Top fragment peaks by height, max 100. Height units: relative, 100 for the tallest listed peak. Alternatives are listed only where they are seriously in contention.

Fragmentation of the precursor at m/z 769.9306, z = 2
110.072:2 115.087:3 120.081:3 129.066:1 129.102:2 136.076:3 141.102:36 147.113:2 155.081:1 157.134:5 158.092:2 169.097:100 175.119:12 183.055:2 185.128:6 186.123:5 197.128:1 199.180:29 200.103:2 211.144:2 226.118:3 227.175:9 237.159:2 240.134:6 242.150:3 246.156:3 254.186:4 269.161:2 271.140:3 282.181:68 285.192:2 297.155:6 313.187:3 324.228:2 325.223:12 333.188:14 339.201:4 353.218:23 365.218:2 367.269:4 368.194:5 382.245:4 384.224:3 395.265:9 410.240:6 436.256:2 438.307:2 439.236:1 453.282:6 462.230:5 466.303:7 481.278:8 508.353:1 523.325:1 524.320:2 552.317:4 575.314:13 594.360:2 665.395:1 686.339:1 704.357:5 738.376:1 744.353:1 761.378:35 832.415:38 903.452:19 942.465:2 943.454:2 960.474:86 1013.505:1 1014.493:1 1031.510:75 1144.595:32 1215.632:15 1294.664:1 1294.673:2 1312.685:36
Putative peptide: LIPALAGAAGELESAR
ID confidence: 99%
Mods: none | Elemental formula: C67H115N19O22 | Theoretical neutral mass: 1537.8464 Da | Error: +0.2 ppm | Bonds covered: 14 of 15 | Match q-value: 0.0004 | Observed mass: 1537.847 Da
Annotated peaks: 129.066 AG internal; 141.102 PA-CO internal; 157.134 AL-CO internal; 158.092 y1-NH3; 169.097 PA internal; 175.119 y1; 185.128 AL internal; 199.180 a2; 200.103 AGA internal; 211.144 IP internal; 227.175 b2; 242.150 LAG internal; 246.156 y2; 271.140 AGAA internal; 282.181 IPA internal; 313.187 ALAG internal; 324.228 b3; 333.188 y3; 353.218 PALA internal; 367.269 a4; 395.265 b4; 410.240 PALAG internal; 462.230 y4; 481.278 PALAGA internal; 508.353 b5; 575.314 y5; 704.357 y6; 744.353 y7-NH3; 761.378 y7; 832.415 y8; 903.452 y9; 942.465 y10-H2O; 943.454 y10-NH3; 960.474 y10; 1013.505 y11-H2O; 1014.493 y11-NH3; 1031.510 y11; 1144.595 y12; 1215.632 y13; 1294.673 y14-H2O; 1312.685 y14

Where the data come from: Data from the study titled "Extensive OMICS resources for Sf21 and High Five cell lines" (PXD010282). Species in the dataset: Spodoptera frugiperda and Trichoplusia ni. The sample: strain: Sf21; material: cells; extract: tryptic peptides, high pH reversed-phase prefractionated; method: MaxQuant Andromeda peak list, HCD FTMS. Proteolysis: trypsin. Processing: isotope clusters collapsed and converted to charge 1; other peaks left as measured.